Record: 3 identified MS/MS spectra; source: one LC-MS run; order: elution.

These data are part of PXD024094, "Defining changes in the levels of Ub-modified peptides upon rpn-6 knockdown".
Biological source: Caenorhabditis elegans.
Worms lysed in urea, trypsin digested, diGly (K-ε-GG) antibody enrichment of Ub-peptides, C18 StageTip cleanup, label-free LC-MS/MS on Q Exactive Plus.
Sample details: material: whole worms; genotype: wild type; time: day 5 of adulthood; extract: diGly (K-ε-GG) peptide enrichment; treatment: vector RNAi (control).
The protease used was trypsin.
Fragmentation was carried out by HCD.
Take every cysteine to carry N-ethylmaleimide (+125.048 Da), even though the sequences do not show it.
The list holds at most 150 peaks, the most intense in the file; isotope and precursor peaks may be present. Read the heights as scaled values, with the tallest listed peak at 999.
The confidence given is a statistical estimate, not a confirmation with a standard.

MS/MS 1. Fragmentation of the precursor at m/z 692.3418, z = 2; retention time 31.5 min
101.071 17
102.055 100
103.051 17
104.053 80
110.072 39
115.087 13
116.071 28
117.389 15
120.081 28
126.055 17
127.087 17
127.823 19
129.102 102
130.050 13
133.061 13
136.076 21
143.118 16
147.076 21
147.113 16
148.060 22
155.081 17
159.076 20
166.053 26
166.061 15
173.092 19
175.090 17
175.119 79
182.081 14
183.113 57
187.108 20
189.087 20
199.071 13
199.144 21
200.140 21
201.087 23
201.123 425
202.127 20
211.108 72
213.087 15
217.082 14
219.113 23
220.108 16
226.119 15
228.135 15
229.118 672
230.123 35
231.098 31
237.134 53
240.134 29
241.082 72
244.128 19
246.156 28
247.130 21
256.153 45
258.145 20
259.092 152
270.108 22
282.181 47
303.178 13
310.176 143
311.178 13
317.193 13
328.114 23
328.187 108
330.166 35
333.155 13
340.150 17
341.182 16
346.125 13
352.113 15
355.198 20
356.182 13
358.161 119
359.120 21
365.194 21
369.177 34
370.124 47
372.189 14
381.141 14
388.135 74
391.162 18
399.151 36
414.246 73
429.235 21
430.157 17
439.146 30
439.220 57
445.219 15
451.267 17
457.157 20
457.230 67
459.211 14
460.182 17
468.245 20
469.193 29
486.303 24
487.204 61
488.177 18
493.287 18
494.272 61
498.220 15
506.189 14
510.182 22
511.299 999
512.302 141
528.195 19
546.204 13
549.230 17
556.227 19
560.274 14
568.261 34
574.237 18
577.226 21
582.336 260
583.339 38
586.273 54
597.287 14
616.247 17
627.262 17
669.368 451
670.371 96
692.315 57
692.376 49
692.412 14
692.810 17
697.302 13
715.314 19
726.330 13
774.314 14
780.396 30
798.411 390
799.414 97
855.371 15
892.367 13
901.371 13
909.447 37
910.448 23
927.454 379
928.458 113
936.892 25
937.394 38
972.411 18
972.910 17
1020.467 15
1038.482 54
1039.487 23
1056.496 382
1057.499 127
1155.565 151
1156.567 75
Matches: {"EVVEEESAPPAAR": "confident, 99%"}
Mods: none
Calculated monoisotopic mass: 1382.6678 Da
Share of listed intensity explained: 76%
Bond coverage: 11 of 12
Interpreted peaks:
a1	102.055
int. SA	159.076
y1	175.119
int. ES-CO	189.087
int. ES-H2O	199.071
int. VV	199.144
a2	201.123
a2 M+1	202.127
b2-H2O	211.108
int. ES	217.082
b2	229.118
b2 M+1	230.123
int. EE-CO	231.098
int. PAA	240.134
int. EE-H2O	241.082
y2	246.156
int. EE	259.092
b3-H2O	310.176
b3-H2O M+1	311.178
y3	317.193
int. EES-H2O	328.114
b3	328.187
int. VEE-H2O	340.150
int. EES	346.125
int. VEE	358.161
int. EEE-H2O	370.124
int. EEE	388.135
y4	414.246
a4	429.235
b4-H2O	439.220
b4	457.230
int. VEEE	487.204
y5-NH3	494.272
y5	511.299
y5 M+1	512.302
b5-H2O	568.261
y6	582.336
y6 M+1	583.339
b5	586.273
y7	669.368
y7 M+1	670.371
b6-H2O	697.302
b6	715.314
y8-H2O	780.396
y8	798.411
y8 M+1	799.414
b8-H2O	855.371
y9-H2O	909.447
y9-H2O M+1	910.448
y9	927.454
y9 M+1	928.458
y10-H2O	1038.482
y10-H2O M+1	1039.487
y10	1056.496
y10 M+1	1057.499
y11	1155.565
y11 M+1	1156.567

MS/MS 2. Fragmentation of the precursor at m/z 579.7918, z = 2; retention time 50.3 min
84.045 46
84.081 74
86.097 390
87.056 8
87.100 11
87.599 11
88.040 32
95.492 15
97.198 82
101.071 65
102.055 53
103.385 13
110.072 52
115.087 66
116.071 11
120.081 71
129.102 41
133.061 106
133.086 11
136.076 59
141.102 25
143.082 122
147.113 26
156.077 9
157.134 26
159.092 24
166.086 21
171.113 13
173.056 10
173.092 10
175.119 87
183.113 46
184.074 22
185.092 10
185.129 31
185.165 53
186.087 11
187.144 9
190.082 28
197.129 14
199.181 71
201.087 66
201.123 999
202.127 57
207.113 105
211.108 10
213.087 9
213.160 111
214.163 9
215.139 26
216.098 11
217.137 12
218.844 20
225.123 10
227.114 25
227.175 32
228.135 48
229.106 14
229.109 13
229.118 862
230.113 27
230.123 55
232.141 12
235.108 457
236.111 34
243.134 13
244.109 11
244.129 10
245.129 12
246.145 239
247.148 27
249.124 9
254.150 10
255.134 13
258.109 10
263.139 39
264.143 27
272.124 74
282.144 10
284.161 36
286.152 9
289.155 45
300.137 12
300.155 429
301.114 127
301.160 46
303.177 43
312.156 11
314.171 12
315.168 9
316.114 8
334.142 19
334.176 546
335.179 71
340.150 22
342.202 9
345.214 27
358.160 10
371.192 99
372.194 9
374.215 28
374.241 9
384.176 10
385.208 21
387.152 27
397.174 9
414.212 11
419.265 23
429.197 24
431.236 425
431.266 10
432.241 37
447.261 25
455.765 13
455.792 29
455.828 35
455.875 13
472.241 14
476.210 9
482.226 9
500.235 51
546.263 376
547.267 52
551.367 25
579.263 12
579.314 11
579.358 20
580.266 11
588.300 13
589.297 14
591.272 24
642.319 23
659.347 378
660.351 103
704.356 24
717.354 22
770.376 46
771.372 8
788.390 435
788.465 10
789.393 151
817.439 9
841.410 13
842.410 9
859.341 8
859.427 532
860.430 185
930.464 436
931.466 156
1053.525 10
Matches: {"DLAAELDGAQR": "confident, 99%"}
Mods: none
Calculated monoisotopic mass: 1157.5677 Da
Share of listed intensity explained: 67%
Bond coverage: 9 of 10
Interpreted peaks:
E-H2O immonium	84.045
L/I immonium	86.097
L/I immonium M+1	87.100
a1	88.040
Q immonium	101.071
E immonium	102.055
int. AA-CO	115.087
int. AA	143.082
int. LA-CO	157.134
int. DG	173.056
int. AE-CO	173.092
y1	175.119
int. LA	185.129
int. AE	201.087
a2	201.123
a2 M+1	202.127
b2-H2O	211.108
int. EL-CO	215.139
int. EL-H2O	225.123
b2	229.118
b2 M+1	230.123
int. EL	243.134
int. AAE	272.124
b3-H2O	282.144
y2-NH3	286.152
b3	300.155
b3 M+1	301.160
y2	303.177
int. AEL	314.171
int. ELD-H2O	340.150
int. ELD	358.160
b4	371.192
b4 M+1	372.194
y3	374.215
int. LAAE	385.208
y4-NH3	414.212
int. AELD	429.197
y4	431.236
y4 M+1	432.241
a5	472.241
b5-H2O	482.226
b5	500.235
y5	546.263
y5 M+1	547.267
y6-NH3	642.319
y6	659.347
y6 M+1	660.351
y7-H2O	770.376
y7	788.390
y7 M+1	789.393
y8-H2O	841.410
y8-H2O M+1	842.410
y8	859.427
y8 M+1	860.430
y9	930.464
y9 M+1	931.466

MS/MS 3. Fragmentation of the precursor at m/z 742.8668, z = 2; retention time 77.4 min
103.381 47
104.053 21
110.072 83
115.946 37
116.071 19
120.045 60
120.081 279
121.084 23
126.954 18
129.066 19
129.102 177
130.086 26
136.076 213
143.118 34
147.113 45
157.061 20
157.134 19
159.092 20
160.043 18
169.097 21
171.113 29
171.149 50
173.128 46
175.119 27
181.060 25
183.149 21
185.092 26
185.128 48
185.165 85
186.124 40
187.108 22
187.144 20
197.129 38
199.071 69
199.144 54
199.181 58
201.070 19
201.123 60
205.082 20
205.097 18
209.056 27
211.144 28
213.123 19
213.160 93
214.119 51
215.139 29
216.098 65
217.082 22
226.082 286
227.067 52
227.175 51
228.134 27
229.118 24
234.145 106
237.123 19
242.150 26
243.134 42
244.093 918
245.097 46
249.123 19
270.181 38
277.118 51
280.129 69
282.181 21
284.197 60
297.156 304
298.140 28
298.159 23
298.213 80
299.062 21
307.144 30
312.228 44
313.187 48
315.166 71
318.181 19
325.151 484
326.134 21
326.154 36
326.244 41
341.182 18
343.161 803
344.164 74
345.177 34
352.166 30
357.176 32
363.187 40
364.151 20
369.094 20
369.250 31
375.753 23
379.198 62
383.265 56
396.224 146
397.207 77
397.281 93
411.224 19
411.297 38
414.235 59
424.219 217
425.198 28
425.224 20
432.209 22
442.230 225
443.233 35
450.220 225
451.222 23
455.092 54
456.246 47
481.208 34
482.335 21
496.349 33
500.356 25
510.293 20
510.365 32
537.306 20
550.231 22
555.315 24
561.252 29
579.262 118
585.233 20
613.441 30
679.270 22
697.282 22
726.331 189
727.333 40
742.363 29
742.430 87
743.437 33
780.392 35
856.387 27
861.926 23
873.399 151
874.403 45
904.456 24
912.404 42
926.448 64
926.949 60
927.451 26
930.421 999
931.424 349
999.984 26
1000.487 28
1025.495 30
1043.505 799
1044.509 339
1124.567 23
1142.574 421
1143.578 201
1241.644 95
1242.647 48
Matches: {"ENVVIGFFESESK": "confident, 99%"}
Mods: none
Calculated monoisotopic mass: 1483.7195 Da
Share of listed intensity explained: 73%
Bond coverage: 11 of 12
Interpreted peaks:
F immonium	120.081
F immonium M+1	121.084
y1-H2O	129.102
y1-NH3	130.086
int. IG-CO	143.118
y1	147.113
int. IG	171.113
int. VV-CO	171.149
int. VI-CO	185.165
int. NV-CO	186.124
int. ES-H2O	199.071
int. VV	199.144
int. GF	205.097
int. VI	213.160
int. NV	214.119
a2	216.098
int. ES	217.082
b2-H2O	226.082
b2-NH3	227.067
y2	234.145
b2	244.093
b2 M+1	245.097
int. FE-CO	249.123
int. VIG	270.181
int. FE	277.118
int. VVI	312.228
int. NVV	313.187
a3	315.166
int. IGF	318.181
b3-H2O	325.151
b3-NH3	326.134
b3-H2O M+1	326.154
b3	343.161
b3 M+1	344.164
y3-H2O	345.177
int. GFF	352.166
y3	363.187
int. FES	364.151
int. VVIG	369.250
a4	414.235
b4-H2O	424.219
b4-H2O M+1	425.224
y4-H2O	432.209
b4	442.230
b4 M+1	443.233
y4	450.220
y4 M+1	451.222
int. GFFE	481.208
b5-H2O	537.306
b5	555.315
y5-H2O	561.252
y5	579.262
y6	726.331
y6 M+1	727.333
y7	873.399
y7 M+1	874.403
y8-H2O	912.404
y8	930.421
y8 M+1	931.424
y9-H2O	1025.495
y9	1043.505
y9 M+1	1044.509
y10-H2O	1124.567
y10	1142.574
y10 M+1	1143.578
y11	1241.644
y11 M+1	1242.647